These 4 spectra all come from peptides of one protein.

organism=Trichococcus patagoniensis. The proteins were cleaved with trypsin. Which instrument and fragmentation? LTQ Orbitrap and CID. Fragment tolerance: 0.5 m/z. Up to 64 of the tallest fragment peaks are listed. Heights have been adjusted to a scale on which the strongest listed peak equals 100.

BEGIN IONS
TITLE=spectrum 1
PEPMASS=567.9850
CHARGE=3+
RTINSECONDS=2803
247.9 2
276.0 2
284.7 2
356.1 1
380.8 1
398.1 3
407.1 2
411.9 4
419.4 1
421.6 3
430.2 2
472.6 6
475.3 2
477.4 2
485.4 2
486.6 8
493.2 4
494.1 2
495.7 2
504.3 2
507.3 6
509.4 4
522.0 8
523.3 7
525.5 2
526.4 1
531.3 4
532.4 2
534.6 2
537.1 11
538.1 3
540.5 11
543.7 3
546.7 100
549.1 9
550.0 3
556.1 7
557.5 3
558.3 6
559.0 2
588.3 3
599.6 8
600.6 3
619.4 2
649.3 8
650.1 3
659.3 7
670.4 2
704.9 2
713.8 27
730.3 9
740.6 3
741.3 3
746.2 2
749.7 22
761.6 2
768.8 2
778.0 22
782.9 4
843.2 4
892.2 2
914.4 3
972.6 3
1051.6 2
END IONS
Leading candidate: M(+15.99)GAEVFHALAAILKSK
Estimated confidence: 99%
Peak annotations: 713.8 y13++, 778.0 y15++, 749.7 y14++, 549.1 b11-H2O++ or b11-NH3++, 730.3 y7, 649.3 y12++, 522.0 b10++, 659.3 y6, 914.4 y9, 588.3 y5, 430.2 b8++, 475.3 y4, 1051.6 y10

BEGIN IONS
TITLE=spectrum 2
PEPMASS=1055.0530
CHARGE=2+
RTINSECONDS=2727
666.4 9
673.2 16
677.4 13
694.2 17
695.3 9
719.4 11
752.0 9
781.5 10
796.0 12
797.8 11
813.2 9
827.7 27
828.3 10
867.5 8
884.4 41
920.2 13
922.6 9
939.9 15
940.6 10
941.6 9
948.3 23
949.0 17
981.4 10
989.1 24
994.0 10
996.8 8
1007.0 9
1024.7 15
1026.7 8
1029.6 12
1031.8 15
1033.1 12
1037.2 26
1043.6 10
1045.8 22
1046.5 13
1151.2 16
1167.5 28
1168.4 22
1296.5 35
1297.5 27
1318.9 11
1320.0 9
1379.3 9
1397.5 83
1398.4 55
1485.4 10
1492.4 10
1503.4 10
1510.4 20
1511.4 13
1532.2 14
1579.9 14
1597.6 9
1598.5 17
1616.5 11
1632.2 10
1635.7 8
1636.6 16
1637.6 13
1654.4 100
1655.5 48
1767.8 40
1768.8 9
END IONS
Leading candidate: VNQIGSLTETFEAIEMAKK
Estimated confidence: 99%
Peak annotations: 1654.4 y15, 1397.5 y12, 1398.4 y12 13C, 1655.5 y15 13C, 884.4 y16++, 1767.8 y16, 1296.5 y11, 1167.5 y10, 1297.5 y11 13C, 948.3 y17++, 1045.8 parent-H2O++, 1168.4 y10 13C, 694.2 b7-H2O, 719.4 y6, 1043.6 b10, 1503.4 b14, 1597.6 y14, 813.2 b8, 1768.8 y16 13C

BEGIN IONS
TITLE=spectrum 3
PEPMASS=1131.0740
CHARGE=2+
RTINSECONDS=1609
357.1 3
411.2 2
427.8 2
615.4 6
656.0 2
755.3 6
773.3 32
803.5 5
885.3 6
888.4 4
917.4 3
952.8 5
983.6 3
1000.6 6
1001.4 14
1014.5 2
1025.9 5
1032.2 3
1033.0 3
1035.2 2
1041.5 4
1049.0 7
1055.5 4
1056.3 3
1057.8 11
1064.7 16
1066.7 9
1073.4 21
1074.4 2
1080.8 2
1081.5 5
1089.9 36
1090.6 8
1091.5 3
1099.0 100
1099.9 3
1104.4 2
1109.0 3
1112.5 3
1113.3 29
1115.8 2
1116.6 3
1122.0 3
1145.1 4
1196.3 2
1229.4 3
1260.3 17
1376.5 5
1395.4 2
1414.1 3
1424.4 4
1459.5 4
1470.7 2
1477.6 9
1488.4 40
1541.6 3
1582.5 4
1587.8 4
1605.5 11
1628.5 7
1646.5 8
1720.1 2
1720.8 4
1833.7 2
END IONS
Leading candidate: DQLAIDKTM(+15.99)IDLDGTPNKEK
Estimated confidence: 99%
Peak annotations: 1488.4 b13, 773.3 y7, 1073.4 y19++, 1260.3 b11, 1064.7 y19-H2O++, 1001.4 y9, 1605.5 y14, 1057.8 b19++, 1477.6 y13, 1646.5 b15, 885.3 b8, 755.3 y7-H2O, 803.5 y14++, 952.8 y17++, 1376.5 y12, 1587.8 y14-H2O, 1459.5 y13-H2O, 1720.8 y15, 888.4 y8, 1229.4 y11, 1122.0 parent-H2O++, 1116.6 y10, 1032.2 b9, 357.1 b3, 917.4 y16++, 656.0 b6, 1833.7 y16, 1014.5 b9-H2O, 411.2 b4-NH3, 1470.7 b13-H2O

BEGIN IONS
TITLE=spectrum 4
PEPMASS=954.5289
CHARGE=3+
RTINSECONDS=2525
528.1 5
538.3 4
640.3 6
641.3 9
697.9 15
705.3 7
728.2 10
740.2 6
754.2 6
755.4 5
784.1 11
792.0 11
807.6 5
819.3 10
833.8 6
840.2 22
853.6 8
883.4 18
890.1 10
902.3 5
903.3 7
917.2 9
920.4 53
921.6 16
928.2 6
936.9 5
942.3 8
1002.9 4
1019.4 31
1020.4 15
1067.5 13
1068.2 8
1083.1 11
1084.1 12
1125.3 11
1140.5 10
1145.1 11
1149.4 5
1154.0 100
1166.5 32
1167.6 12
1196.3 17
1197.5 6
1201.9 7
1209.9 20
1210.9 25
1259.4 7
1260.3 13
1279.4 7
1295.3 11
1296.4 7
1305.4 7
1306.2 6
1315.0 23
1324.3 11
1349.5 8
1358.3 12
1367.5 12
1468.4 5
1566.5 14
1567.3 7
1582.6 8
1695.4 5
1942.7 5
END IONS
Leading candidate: LTEVLGDKVQIVGDDLFVTNTEKLSK
Estimated confidence: 99%
Peak annotations: 1154.0 y21++, 920.4 y8, 1166.5 y10, 1019.4 y9, 1315.0 b24++ or y24-H2O++, 840.2 y23+++, 1209.9 y22++, 883.4 y24+++, 1196.3 b11, 921.6 y8 13C, 697.9 y12++, 1020.4 y9 13C, 1566.5 y14, 1067.5 y19++, 1358.3 b25++, 1167.6 y10 13C, 792.0 b15++, 1324.3 y24++, 1125.3 y20++, 784.1 y14++, 1145.1 y21-NH3++ or y21-H2O++, 728.2 b7, 890.1 y16++, 819.3 y7, 1582.6 b15, 903.3 y8-NH3, 1259.4 y23++, 705.3 y6, 1279.4 y11, 1197.5 b11 13C, 640.3 y11++, 528.1 a5, 902.3 y8-H2O, 1149.4 y10-NH3, 538.3 b5-H2O

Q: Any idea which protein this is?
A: Enolase (eno, A0A2T5IN80).

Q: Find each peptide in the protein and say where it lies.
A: DQLAIDKTMIDLDGTPNKEK (86-105), MGAEVFHALAAILKSK (181-196), LTEVLGDKVQIVGDDLFVTNTEKLSK (302-327), VNQIGSLTETFEAIEMAKK (341-359).

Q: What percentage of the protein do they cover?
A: 19% of the protein: 81 of 432 residues.